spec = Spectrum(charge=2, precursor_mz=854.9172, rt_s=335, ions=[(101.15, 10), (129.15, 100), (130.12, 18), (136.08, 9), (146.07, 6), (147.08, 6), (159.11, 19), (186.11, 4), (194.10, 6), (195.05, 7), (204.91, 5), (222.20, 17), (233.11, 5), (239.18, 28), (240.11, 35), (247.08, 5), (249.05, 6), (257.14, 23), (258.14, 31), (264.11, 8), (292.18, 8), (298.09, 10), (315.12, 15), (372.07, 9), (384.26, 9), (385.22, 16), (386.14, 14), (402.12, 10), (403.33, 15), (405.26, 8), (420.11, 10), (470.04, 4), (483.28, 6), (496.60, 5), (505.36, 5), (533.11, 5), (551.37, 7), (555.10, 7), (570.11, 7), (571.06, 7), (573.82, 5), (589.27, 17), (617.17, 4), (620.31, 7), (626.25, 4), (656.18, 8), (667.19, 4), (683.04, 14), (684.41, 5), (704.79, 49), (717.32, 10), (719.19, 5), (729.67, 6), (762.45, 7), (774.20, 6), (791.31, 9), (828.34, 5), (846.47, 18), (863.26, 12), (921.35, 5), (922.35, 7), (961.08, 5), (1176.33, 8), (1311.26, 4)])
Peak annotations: 147.08 (y_1) | 403.33 (y_3) | 589.27 (y_4) | 717.32 (y_5) | 1176.33 (y_9) | 791.31 (y_12^2) | 257.14 (b_2) | 420.11 (b_3) | 533.11 (b_4) | 620.31 (b_5) | 863.26 (b_7) | 129.15 (y_1-H2O) | 258.14 (y_2-NH3) | 385.22 (y_3-H2O) | 828.34 (y_6-H2O) | 239.18 (b_2-H2O) | 240.11 (b_2-NH3) | 402.12 (b_3-H2O) | 101.15 (a_1) | 505.36 (a_4) | 136.08 (imm(Y)) | 159.11 (imm(W))
Rank 1: KQYLSENEQWQQK (prob. 0.99)
PTMs: none; Elemental formula: C75H113N21O25; Mass error: -1.1 ppm; Explained intensity: 52%; Backbone bonds with an ion: 10 of 12; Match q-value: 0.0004; Order not fixed by the main ion series: E6-N7

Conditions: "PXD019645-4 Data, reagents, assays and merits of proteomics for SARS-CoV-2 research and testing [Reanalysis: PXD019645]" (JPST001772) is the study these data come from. Digestion enzyme: trypsin. Note that the instrument was Orbitrap Fusion Lumos. Fragment tolerance: 0.5 m/z.